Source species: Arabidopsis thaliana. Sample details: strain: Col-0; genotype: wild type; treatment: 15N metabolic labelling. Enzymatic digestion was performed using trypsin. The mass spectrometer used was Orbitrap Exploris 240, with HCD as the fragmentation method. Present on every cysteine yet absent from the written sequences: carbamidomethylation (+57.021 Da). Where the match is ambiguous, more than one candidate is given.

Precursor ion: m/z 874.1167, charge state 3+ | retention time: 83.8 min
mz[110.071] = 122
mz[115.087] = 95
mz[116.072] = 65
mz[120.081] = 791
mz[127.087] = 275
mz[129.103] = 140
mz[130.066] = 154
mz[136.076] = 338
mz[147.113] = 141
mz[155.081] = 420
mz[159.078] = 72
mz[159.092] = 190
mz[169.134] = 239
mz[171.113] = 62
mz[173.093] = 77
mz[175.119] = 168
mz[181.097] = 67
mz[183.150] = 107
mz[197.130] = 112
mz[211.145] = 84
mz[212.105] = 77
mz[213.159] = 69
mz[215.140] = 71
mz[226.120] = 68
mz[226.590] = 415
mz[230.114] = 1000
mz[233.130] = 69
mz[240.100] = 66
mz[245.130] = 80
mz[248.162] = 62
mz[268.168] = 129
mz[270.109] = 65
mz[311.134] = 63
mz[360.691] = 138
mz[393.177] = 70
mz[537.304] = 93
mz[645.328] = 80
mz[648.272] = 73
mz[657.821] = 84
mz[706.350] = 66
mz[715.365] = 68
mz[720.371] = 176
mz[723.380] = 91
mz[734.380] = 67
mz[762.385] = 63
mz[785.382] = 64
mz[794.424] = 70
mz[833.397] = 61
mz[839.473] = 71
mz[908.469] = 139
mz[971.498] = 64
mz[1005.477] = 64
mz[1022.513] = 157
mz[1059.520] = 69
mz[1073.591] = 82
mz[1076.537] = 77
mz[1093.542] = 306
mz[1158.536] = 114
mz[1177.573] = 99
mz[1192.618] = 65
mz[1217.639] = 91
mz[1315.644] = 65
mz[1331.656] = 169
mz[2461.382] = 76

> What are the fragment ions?
120.081	imm F
155.081	b2
1093.542	y10
127.087	a2
169.134	PV-28 internal
159.092	imm W
1331.656	b12
1022.513	y9
147.113	y1
129.103	y1-18
908.469	y8
268.168	b3
110.071	imm H
197.130	PV internal
183.150	PL-28 internal
537.304	y5
723.380	y6
1217.639	b11
657.821	b12-17^2
211.145	PL internal
645.328	y12^2
173.093	AT internal
1076.537	y10-17
212.105	NP internal
794.424	y7
706.350	y6-17
1192.618	y11
116.072	y2-17^2
1005.477	y9-17
971.498	b9-18
171.113	VA internal
248.162	y2

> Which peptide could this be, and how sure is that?
1. GPLENLLDHLDNPVANNAWAFATK [99%]